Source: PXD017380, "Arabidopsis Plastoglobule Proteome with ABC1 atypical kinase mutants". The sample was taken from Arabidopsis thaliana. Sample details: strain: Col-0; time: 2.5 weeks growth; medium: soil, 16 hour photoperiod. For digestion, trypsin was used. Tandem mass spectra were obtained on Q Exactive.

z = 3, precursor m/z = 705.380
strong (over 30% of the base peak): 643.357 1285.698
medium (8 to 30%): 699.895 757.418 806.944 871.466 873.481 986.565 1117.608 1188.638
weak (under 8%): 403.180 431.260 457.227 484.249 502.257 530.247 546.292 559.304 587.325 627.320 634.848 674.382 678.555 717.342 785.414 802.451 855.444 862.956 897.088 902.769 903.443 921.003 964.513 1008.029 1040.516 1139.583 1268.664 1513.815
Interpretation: VSSVEVDLPAMLAQKDNAVK
Certainty: 0.99
Close rivals: nothing close
Calculated monoisotopic mass: 2113.1089 Da | Share of listed intensity explained: 89% | Bonds covered: 16 of 19 | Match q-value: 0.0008 | Residues whose order the peaks leave open: N17-K20
Interpreted peaks: 431.26 is y4; 484.25 is b5-H2O; 502.26 is b5; 546.29 is y5; 559.30 is y10++; 634.85 is y12-NH3++; 643.36 is y12++; 674.38 is y6; 699.90 is y13++; 757.42 is y14++; 785.41 is y7-NH3; 802.45 is y7; 806.94 is y15++; 862.96 is y16-NH3++; 871.47 is y16++; 873.48 is y8; 921.00 is y17++; 964.51 is y18++; 986.57 is y9; 1008.03 is y19++; 1117.61 is y10; 1188.64 is y11; 1268.66 is y12-NH3; 1285.70 is y12; 1513.82 is y14